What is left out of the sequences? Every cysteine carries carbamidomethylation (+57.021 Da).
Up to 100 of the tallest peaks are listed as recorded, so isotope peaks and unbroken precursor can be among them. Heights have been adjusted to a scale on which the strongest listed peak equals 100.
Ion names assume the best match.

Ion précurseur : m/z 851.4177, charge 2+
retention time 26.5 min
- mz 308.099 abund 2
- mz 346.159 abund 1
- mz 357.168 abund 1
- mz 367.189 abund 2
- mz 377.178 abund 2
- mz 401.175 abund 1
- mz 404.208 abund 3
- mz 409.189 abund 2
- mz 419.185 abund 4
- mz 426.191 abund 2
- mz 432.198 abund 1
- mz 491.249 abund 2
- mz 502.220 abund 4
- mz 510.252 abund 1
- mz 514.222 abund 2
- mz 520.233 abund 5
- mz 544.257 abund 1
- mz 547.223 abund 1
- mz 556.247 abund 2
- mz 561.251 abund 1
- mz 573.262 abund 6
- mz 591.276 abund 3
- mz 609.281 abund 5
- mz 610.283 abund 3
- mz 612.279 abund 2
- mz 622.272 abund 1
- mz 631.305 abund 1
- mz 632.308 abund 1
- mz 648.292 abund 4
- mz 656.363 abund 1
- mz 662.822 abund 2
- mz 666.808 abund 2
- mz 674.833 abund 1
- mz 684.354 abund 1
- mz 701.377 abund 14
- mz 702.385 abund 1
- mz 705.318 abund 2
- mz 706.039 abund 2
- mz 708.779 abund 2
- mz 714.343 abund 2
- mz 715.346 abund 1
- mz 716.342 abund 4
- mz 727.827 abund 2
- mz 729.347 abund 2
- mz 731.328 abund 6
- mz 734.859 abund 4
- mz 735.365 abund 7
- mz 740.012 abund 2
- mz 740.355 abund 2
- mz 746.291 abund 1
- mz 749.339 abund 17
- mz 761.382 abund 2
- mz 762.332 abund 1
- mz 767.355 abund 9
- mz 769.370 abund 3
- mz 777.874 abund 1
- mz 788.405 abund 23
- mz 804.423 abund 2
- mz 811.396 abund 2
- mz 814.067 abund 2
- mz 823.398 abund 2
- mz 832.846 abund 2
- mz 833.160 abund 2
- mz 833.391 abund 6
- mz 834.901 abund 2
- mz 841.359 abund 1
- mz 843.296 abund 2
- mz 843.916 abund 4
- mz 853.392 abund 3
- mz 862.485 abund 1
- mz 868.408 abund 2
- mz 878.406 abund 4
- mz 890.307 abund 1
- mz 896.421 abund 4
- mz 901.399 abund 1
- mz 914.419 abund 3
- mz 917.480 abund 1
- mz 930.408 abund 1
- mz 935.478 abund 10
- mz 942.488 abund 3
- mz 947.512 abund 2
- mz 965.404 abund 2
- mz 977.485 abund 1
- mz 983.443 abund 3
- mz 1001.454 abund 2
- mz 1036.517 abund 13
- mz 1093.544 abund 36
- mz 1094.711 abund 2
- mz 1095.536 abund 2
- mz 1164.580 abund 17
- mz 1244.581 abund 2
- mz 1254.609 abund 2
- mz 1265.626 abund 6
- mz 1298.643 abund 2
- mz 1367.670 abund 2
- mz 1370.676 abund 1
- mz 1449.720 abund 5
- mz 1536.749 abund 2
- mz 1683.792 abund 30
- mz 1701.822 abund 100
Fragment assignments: 377.178 [int(AGTF)], 404.208 [y4+], 419.185 [b4-H2O+], 510.252 [y10-NH3++], 520.233 [b5-H2O+], 591.276 [b6-H2O+], 609.281 [b6+], 610.283 [b6+ M+1], 648.292 [b7-H2O+], 674.833 [y14-H2O++], 684.354 [y7-NH3+], 701.377 [y7+], 702.385 [y7+ M+1], 749.339 [b8-H2O+], 767.355 [b8+], 769.370 [y16-NH3++], 777.874 [y16++], 788.405 [y8+], 896.421 [b9-H2O+], 914.419 [b9+], 917.480 [y9-H2O+], 935.478 [y9+], 983.443 [b10-H2O+], 1001.454 [b10+], 1036.517 [y10+], 1093.544 [y11+], 1164.580 [y12+], 1265.626 [y13+], 1298.643 [b13+], 1449.720 [y15-H2O+], 1536.749 [y16-H2O+], 1701.822 [parent+]
Candidates, best first:
1) FSTTTAGTFSPSIAGEK [very high, 99%]
Modified residues: none
Chemical formula: C75H116N18O27
Mass error: -2.9 ppm
Share of listed intensity explained: 64%
Backbone bonds with an ion: 9 of 16
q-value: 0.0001
Observed mass: 1700.821 Da
Order not fixed by the main ion series: S2-T4, P11-I13, A14-K17

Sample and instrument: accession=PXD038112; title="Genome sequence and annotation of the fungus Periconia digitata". The sample material stems from Periconia digitata. The sample: strain: Y3 (CNCM I-4278); material: mycelium. The proteins underwent trypsin digestion. Measurements were performed with timsTOF Pro as the instrument.